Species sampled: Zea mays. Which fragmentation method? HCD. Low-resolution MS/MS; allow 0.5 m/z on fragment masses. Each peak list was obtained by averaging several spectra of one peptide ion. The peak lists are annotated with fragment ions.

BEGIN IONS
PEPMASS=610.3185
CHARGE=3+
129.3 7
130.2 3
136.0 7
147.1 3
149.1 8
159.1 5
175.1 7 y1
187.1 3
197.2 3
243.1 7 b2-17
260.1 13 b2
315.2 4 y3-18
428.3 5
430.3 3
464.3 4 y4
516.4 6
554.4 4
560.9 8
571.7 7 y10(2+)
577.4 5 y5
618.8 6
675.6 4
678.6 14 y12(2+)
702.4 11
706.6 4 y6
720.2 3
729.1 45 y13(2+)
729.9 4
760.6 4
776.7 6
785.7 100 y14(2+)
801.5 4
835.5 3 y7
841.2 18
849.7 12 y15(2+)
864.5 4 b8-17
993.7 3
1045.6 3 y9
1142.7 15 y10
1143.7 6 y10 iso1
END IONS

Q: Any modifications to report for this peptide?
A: No, none.

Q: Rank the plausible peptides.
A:
1. MQITGRPPLEEIMASR (prob. 0.99)

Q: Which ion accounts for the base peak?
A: The signal at m/z 785.7 is annotated y14(2+): the last 14 residues (ITGRPPLEEIMASR), charge 2+.